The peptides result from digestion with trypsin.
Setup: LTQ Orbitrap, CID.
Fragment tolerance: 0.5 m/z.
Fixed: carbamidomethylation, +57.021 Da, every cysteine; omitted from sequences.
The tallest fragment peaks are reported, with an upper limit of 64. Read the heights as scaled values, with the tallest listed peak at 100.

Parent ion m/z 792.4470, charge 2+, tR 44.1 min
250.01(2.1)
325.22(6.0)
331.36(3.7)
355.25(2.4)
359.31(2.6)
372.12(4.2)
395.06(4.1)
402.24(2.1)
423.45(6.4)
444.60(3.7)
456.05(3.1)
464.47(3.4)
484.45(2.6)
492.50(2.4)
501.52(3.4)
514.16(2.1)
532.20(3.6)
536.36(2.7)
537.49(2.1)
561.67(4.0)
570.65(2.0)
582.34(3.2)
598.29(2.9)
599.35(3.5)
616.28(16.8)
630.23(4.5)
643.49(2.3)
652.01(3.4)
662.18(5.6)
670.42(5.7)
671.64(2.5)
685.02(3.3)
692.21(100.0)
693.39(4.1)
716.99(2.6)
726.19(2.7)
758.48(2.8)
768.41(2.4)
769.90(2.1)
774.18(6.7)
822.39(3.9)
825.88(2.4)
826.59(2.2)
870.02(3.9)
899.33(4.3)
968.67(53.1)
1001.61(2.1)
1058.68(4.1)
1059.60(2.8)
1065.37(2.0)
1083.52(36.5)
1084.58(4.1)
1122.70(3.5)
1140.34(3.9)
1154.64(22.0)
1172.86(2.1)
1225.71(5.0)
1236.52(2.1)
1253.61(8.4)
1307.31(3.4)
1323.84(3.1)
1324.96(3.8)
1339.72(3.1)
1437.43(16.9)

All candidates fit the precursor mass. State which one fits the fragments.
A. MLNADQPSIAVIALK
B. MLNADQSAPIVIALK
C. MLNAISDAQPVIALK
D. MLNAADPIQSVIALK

It's D: MLNAADPIQSVIALK.

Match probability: 0.99
Peak labels: 630.23 = y6, 758.48 = y7, 968.67 = y9, 1083.52 = y10, 1154.64 = y11, 1339.72 = y13, 670.42 = y13²⁺, 359.31 = b3, 616.28 = b6, 1253.61 = b12, 1437.43 = b14, 598.29 = b6-H2O, 599.35 = b6-NH3, 1236.52 = b12-NH3, 402.24 = a4, 1084.58 = y10 isotope